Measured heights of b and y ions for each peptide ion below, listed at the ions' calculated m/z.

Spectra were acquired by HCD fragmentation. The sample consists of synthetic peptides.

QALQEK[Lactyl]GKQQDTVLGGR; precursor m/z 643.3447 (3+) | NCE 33
m_z:175.119, RelativeIntensity:16, id:y1
m_z:200.103, RelativeIntensity:60, id:b2
m_z:313.187, RelativeIntensity:11, id:b3
m_z:423.227, RelativeIntensity:4, id:y8++
m_z:441.246, RelativeIntensity:2, id:b4
m_z:478.264, RelativeIntensity:5, id:b8++
m_z:542.293, RelativeIntensity:5, id:b9++
m_z:570.288, RelativeIntensity:2, id:b5
m_z:820.436, RelativeIntensity:9, id:b14++
m_z:827.426, RelativeIntensity:2, id:b7
m_z:877.458, RelativeIntensity:3, id:b16++
m_z:955.521, RelativeIntensity:100, id:b8
m_z:1083.579, RelativeIntensity:29, id:b9

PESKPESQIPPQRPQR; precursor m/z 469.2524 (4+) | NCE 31
m_z:175.119, RelativeIntensity:50, id:y1
m_z:227.103, RelativeIntensity:22, id:b2
m_z:270.145, RelativeIntensity:4, id:b5++
m_z:293.503, RelativeIntensity:8, id:y7+++
m_z:303.178, RelativeIntensity:2, id:y2
m_z:314.135, RelativeIntensity:4, id:b3
m_z:391.225, RelativeIntensity:23, id:y6++
m_z:400.230, RelativeIntensity:27, id:y3
m_z:439.751, RelativeIntensity:100, id:y7++
m_z:442.230, RelativeIntensity:14, id:b4
m_z:445.909, RelativeIntensity:11, id:y11+++
m_z:478.260, RelativeIntensity:10, id:y12+++
m_z:496.293, RelativeIntensity:28, id:y8++
m_z:498.753, RelativeIntensity:10, id:b9++
m_z:520.958, RelativeIntensity:2, id:y13+++
m_z:547.280, RelativeIntensity:1, id:b10++
m_z:560.323, RelativeIntensity:8, id:y9++
m_z:592.983, RelativeIntensity:8, id:y15+++
m_z:603.839, RelativeIntensity:34, id:y10++
m_z:668.360, RelativeIntensity:70, id:y11++
m_z:716.886, RelativeIntensity:73, id:y12++
m_z:781.443, RelativeIntensity:2, id:y6
m_z:883.416, RelativeIntensity:4, id:b8

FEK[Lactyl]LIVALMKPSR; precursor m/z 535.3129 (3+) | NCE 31
m_z:175.119, RelativeIntensity:100, id:y1
m_z:277.118, RelativeIntensity:9, id:b2
m_z:359.204, RelativeIntensity:72, id:y3
m_z:401.734, RelativeIntensity:17, id:y7++
m_z:401.739, RelativeIntensity:17, id:b6++
m_z:437.258, RelativeIntensity:3, id:b7++
m_z:451.268, RelativeIntensity:57, id:y8++
m_z:477.234, RelativeIntensity:69, id:b3
m_z:487.299, RelativeIntensity:63, id:y4
m_z:507.810, RelativeIntensity:54, id:y9++
m_z:564.352, RelativeIntensity:81, id:y10++
m_z:590.318, RelativeIntensity:28, id:b4
m_z:618.339, RelativeIntensity:87, id:y5
m_z:664.410, RelativeIntensity:29, id:y11++
m_z:703.403, RelativeIntensity:27, id:b5
m_z:728.931, RelativeIntensity:13, id:y12++
m_z:731.423, RelativeIntensity:47, id:y6
m_z:802.460, RelativeIntensity:54, id:y7
m_z:802.471, RelativeIntensity:54, id:b6
m_z:901.529, RelativeIntensity:39, id:y8
m_z:1014.613, RelativeIntensity:8, id:y9

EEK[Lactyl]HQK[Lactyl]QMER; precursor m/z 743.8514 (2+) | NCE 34
m_z:175.119, RelativeIntensity:28, id:y1
m_z:304.162, RelativeIntensity:9, id:y2
m_z:435.202, RelativeIntensity:17, id:y3
m_z:459.209, RelativeIntensity:16, id:b3
m_z:514.751, RelativeIntensity:58, id:y7++
m_z:563.261, RelativeIntensity:27, id:y4
m_z:596.267, RelativeIntensity:12, id:b4
m_z:614.809, RelativeIntensity:42, id:y8++
m_z:679.330, RelativeIntensity:11, id:y9++
m_z:724.326, RelativeIntensity:13, id:b5
m_z:763.377, RelativeIntensity:57, id:y5
m_z:891.435, RelativeIntensity:100, id:y6
m_z:924.442, RelativeIntensity:10, id:b6
m_z:1028.494, RelativeIntensity:71, id:y7
m_z:1052.501, RelativeIntensity:3, id:b7
m_z:1228.610, RelativeIntensity:11, id:y8

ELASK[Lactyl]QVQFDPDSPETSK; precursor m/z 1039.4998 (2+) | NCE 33
m_z:147.113, RelativeIntensity:26, id:y1
m_z:243.134, RelativeIntensity:14, id:b2
m_z:561.288, RelativeIntensity:50, id:y5
m_z:648.320, RelativeIntensity:42, id:y6
m_z:729.378, RelativeIntensity:10, id:b6
m_z:828.446, RelativeIntensity:11, id:b7
m_z:860.400, RelativeIntensity:100, id:y8
m_z:975.427, RelativeIntensity:23, id:y9
m_z:1122.495, RelativeIntensity:25, id:y10
m_z:1250.554, RelativeIntensity:20, id:y11
m_z:1349.622, RelativeIntensity:36, id:y12
m_z:1477.681, RelativeIntensity:10, id:y13

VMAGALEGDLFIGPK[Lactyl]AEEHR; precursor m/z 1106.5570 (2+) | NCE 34
m_z:175.119, RelativeIntensity:15, id:y1
m_z:231.116, RelativeIntensity:8, id:b2
m_z:302.153, RelativeIntensity:2, id:b3
m_z:312.178, RelativeIntensity:19, id:y2
m_z:359.175, RelativeIntensity:5, id:b4
m_z:430.212, RelativeIntensity:8, id:b5
m_z:441.220, RelativeIntensity:8, id:y3
m_z:543.296, RelativeIntensity:5, id:b6
m_z:570.263, RelativeIntensity:5, id:y4
m_z:628.325, RelativeIntensity:2, id:y10++
m_z:641.300, RelativeIntensity:9, id:y5
m_z:672.339, RelativeIntensity:4, id:b7
m_z:841.416, RelativeIntensity:2, id:y6
m_z:844.387, RelativeIntensity:8, id:b9
m_z:938.469, RelativeIntensity:26, id:y7
m_z:957.471, RelativeIntensity:4, id:b10
m_z:991.503, RelativeIntensity:1, id:y18++
m_z:995.490, RelativeIntensity:100, id:y8
m_z:1108.575, RelativeIntensity:32, id:y9
m_z:1255.643, RelativeIntensity:45, id:y10
m_z:1368.727, RelativeIntensity:21, id:y11
m_z:1371.698, RelativeIntensity:1, id:b14
m_z:1483.754, RelativeIntensity:8, id:y12
m_z:1540.775, RelativeIntensity:30, id:y13
m_z:1669.818, RelativeIntensity:20, id:y14
m_z:1782.902, RelativeIntensity:8, id:y15
m_z:1853.939, RelativeIntensity:2, id:y16
m_z:1910.961, RelativeIntensity:2, id:y17
m_z:1981.998, RelativeIntensity:2, id:y18

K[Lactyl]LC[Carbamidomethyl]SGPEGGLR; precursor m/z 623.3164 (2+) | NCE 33
m_z:175.119, RelativeIntensity:22, id:y1
m_z:266.148, RelativeIntensity:1, id:y5++
m_z:288.203, RelativeIntensity:11, id:y2
m_z:314.207, RelativeIntensity:2, id:b2
m_z:314.674, RelativeIntensity:5, id:y6++
m_z:402.246, RelativeIntensity:15, id:y4
m_z:531.289, RelativeIntensity:3, id:y5
m_z:628.341, RelativeIntensity:100, id:y6
m_z:685.363, RelativeIntensity:21, id:y7
m_z:715.344, RelativeIntensity:3, id:b6
m_z:932.425, RelativeIntensity:1, id:y9

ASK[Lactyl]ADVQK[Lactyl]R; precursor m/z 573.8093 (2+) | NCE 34
m_z:159.076, RelativeIntensity:24, id:b2
m_z:175.119, RelativeIntensity:100, id:y1
m_z:359.193, RelativeIntensity:14, id:b3
m_z:359.198, RelativeIntensity:14, id:y5++
m_z:375.235, RelativeIntensity:11, id:y2
m_z:430.230, RelativeIntensity:3, id:b4
m_z:494.775, RelativeIntensity:8, id:y7++
m_z:503.294, RelativeIntensity:25, id:y3
m_z:602.362, RelativeIntensity:31, id:y4
m_z:717.389, RelativeIntensity:63, id:y5
m_z:788.426, RelativeIntensity:99, id:y6
m_z:988.542, RelativeIntensity:16, id:y7

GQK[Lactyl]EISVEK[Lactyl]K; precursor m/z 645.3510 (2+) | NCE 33
m_z:147.113, RelativeIntensity:58, id:y1
m_z:186.087, RelativeIntensity:100, id:b2
m_z:347.229, RelativeIntensity:86, id:y2
m_z:386.203, RelativeIntensity:32, id:b3
m_z:515.246, RelativeIntensity:31, id:b4
m_z:575.340, RelativeIntensity:15, id:y4
m_z:662.372, RelativeIntensity:87, id:y5
m_z:715.362, RelativeIntensity:9, id:b6
m_z:775.456, RelativeIntensity:88, id:y6
m_z:904.499, RelativeIntensity:100, id:y7
m_z:1104.615, RelativeIntensity:20, id:y8

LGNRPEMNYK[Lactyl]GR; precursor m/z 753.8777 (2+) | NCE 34
m_z:175.119, RelativeIntensity:34, id:y1
m_z:232.140, RelativeIntensity:15, id:y2
m_z:441.257, RelativeIntensity:37, id:b4
m_z:667.352, RelativeIntensity:13, id:b6
m_z:840.403, RelativeIntensity:37, id:y6
m_z:912.436, RelativeIntensity:10, id:b8
m_z:1066.499, RelativeIntensity:100, id:y8
m_z:1075.499, RelativeIntensity:19, id:b9

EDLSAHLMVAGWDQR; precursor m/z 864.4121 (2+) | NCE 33
m_z:175.119, RelativeIntensity:18, id:y1
m_z:245.077, RelativeIntensity:14, id:b2
m_z:303.178, RelativeIntensity:100, id:y2
m_z:358.161, RelativeIntensity:5, id:b3
m_z:418.204, RelativeIntensity:5, id:y3
m_z:445.193, RelativeIntensity:3, id:b4
m_z:516.230, RelativeIntensity:4, id:b5
m_z:604.284, RelativeIntensity:4, id:y4
m_z:606.801, RelativeIntensity:16, id:y10++
m_z:642.319, RelativeIntensity:3, id:y11++
m_z:653.289, RelativeIntensity:33, id:b6
m_z:661.305, RelativeIntensity:22, id:y5
m_z:685.835, RelativeIntensity:3, id:y12++
m_z:732.342, RelativeIntensity:42, id:y6
m_z:742.377, RelativeIntensity:5, id:y13++
m_z:766.373, RelativeIntensity:24, id:b7
m_z:799.891, RelativeIntensity:1, id:y14++
m_z:831.411, RelativeIntensity:37, id:y7
m_z:897.413, RelativeIntensity:13, id:b8
m_z:962.451, RelativeIntensity:79, id:y8
m_z:996.482, RelativeIntensity:10, id:b9
m_z:1067.519, RelativeIntensity:4, id:b10
m_z:1075.535, RelativeIntensity:63, id:y9
m_z:1124.541, RelativeIntensity:3, id:b11
m_z:1212.594, RelativeIntensity:31, id:y10
m_z:1283.631, RelativeIntensity:11, id:y11
m_z:1310.620, RelativeIntensity:1, id:b12
m_z:1370.663, RelativeIntensity:9, id:y12
m_z:1425.647, RelativeIntensity:6, id:b13